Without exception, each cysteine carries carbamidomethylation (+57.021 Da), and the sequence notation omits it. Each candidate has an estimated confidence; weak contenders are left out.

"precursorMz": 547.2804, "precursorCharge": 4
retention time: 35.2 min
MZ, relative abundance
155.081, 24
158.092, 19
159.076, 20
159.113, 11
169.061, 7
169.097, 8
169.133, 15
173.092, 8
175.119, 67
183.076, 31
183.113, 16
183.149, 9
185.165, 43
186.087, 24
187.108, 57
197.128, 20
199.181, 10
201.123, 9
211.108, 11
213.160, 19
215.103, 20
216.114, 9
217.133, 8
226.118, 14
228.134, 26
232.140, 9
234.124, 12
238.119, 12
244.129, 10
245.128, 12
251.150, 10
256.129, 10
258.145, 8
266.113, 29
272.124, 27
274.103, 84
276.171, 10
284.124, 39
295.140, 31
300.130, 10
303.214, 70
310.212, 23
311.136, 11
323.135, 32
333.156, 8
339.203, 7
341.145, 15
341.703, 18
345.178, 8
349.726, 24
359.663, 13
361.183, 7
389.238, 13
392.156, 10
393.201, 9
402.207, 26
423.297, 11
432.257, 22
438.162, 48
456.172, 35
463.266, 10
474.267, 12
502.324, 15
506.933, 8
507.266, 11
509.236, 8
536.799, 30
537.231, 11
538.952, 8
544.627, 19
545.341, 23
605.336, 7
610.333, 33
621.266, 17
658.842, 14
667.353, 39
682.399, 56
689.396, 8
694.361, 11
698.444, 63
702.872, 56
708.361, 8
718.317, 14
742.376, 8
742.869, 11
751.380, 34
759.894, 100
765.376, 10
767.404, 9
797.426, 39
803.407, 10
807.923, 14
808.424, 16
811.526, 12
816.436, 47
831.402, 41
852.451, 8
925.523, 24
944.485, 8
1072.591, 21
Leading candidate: (pyro)-QATGDVLNANFFKDHLEKR
Reliability: 0.99
PTMs: cyclisation to pyroglutamate on the N-terminus
Error: +0.4 ppm
Bond coverage: 17 of 18
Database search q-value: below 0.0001
Species: Aliivibrio salmonicida
Neutral mass: 2185.092 Da
Fragment assignments:
ion	m/z
y12++	759.894
TGD internal	274.103
y2	303.214
y1	175.119
DV-CO internal	187.108
y5	682.399
y11++	702.872
b5-H2O	438.162
y13++	816.436
VL-CO internal	185.165
y10++	667.353
b3	284.124
y6	797.426
b5	456.172
y12-NH3++	751.380
y9++	610.333
b4-H2O	323.135
b2	183.076
y8++	536.799
b3-H2O	266.113
GDV internal	272.124
LN internal	228.134
NA internal	186.087
a2	155.081
y7	925.523
y4	545.341
y3	432.257
y8	1072.591
DV internal	215.103
TG internal	159.076
y13+++	544.627
y1-NH3	158.092
VL internal	213.160
y5++	341.703
y13-NH3++ isotope	808.424
b4	341.145
y13-NH3++	807.923
y10-NH3++	658.842
y11-NH3++	694.361
b6-H2O	537.231
y12+++ isotope	507.266
KD internal	244.129
y7++	463.266
a3	256.129
FK internal	276.171
HL internal	251.150
NAN internal	300.130
AT internal	173.092
y12+++	506.933
EK internal	258.145
ANF internal	333.156

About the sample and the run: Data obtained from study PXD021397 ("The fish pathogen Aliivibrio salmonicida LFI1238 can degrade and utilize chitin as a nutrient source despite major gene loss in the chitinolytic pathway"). Sample species: Aliivibrio salmonicida LFI1238. Experimental condition: strain: LFI1238; medium: minimal medium with 1% beta-chitin as sole carbon source; time: mid-exponential phase. Proteins were proteolysed with trypsin. MS/MS on Q Exactive, fragmentation by HCD.